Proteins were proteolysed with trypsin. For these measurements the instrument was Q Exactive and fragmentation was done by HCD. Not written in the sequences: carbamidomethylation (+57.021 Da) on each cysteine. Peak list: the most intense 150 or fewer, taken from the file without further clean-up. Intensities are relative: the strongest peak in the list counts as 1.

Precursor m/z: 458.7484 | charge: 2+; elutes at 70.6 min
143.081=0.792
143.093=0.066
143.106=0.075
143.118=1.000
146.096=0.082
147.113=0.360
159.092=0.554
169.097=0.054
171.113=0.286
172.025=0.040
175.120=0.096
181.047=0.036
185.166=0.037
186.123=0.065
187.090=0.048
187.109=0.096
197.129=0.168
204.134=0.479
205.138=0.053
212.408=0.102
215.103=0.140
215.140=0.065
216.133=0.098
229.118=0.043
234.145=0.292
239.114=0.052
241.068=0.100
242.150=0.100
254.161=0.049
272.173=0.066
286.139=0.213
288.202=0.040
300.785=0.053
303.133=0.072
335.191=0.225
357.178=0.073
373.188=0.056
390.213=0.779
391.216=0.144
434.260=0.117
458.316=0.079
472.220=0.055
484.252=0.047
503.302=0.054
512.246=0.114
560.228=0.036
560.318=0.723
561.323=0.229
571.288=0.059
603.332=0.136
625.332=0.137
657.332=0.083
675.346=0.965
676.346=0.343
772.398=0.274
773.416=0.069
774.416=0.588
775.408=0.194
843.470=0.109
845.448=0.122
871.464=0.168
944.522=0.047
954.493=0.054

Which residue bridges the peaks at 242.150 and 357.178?
The gap equals 115.028 and corresponds to asparagine (N) with deamidation, which has a residue mass of 115.027.

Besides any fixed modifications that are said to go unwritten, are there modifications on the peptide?
Yes, deamidation on N4.

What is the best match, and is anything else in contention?
AAVN[+0.9840]GLWGK (0.99)

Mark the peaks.
b2+ = 143.081, internal-AV-CO = 143.118, y1+ = 147.113, imm. W = 159.092, internal-AV = 171.113, y2-H2O+ = 186.123, y2-NH3+ = 187.109, y2+ = 204.134, y2+ isotope = 205.138, internal-VN[+0.9840] = 215.103, b3+ = 242.150, internal-AVN[+0.9840] = 286.139, b4+ = 357.178, y3-NH3+ = 373.188, y3+ = 390.213, y3+ isotope = 391.216, internal-N[+0.9840]GLW = 472.220, y4+ = 503.302, y5+ = 560.318, y5+ isotope = 561.323, y6+ = 675.346, y6+ isotope = 676.346, y7+ = 774.416, y8+ = 845.448